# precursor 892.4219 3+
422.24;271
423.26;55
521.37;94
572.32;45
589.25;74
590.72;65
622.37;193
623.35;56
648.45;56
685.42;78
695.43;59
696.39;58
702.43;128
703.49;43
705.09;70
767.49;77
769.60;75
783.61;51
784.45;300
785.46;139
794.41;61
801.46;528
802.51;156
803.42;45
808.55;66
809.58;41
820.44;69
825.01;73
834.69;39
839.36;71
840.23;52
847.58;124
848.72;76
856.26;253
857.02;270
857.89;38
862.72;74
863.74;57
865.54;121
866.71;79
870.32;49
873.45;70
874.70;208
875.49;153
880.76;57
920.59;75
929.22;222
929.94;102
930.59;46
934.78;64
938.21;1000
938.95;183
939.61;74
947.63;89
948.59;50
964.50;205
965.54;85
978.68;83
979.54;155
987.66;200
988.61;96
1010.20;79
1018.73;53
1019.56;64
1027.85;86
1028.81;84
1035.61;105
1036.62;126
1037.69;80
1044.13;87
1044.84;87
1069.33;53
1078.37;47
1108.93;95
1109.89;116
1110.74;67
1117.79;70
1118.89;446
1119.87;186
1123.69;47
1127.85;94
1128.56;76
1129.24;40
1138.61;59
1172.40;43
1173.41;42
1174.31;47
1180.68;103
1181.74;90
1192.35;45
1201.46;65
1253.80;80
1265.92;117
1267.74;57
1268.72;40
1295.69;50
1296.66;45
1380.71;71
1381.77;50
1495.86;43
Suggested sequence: ANQQFLVYC(pam)EIDGSGNGWTVFQK [probable, 90%]
PTMs: propionamide on C9
Formula: C120H175N31O37S
Matched intensity: 57%
Backbone bonds with an ion: 16 of 22
Source protein: Fibrinogen gamma chain (FGG, P02679)
Location: 200-222
Precursor neutral mass: 2674.244 Da
Order taken from the database: A1-F5, F21-K23
What each peak is:
ion	m/z
y3	422.24
y3 M+1	423.26
y4	521.37
b5-NH3	572.32
b5	589.25
y5	622.37
y5 M+1	623.35
y12²⁺	648.45
b6	702.43
b6 M+1	703.49
b7-NH3	784.45
b7-NH3 M+1	785.46
b7	801.46
b7 M+1	802.51
y6	808.55
y6 M+1	809.58
b14²⁺	820.44
y15-H2O²⁺ or y7-H2O	847.58
y15²⁺	856.26
y7	865.54
y7 M+1	866.71
y16²⁺	938.21
b8	964.50
b8 M+1	965.54
y17-H2O²⁺	978.68
y8	979.54
y17²⁺	987.66
y9-NH3	1019.56
b18²⁺	1027.85
y9	1036.62
y9 M+1	1037.69
y18²⁺	1044.13
b20-H2O²⁺	1118.89
y10	1123.69
b20²⁺	1127.85
b9	1138.61
y11	1180.68
b10	1267.74
b10 M+1	1268.72
y12	1295.69
y12 M+1	1296.66
b11	1380.71
b11 M+1	1381.77
b12	1495.86

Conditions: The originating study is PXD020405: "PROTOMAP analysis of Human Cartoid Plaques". Taxon: Homo sapiens. 100 µg protein extract separated on 10% SDS-PAGE; each lane cut into 22 bands, in-gel trypsin digestion; label-free LC-MS/MS on LTQ or LTQ Orbitrap Velos. Recorded for this sample: material: carotid atherosclerotic plaque tissue; clinical group: carotid atherosclerosis; method: SDS-PAGE in-gel tryptic digest, label-free LC-MS/MS; fraction: gel band 1. Proteolysis: trypsin. The fragmentation method was CID. Fragment masses are of low resolution, good to about 0.5 m/z.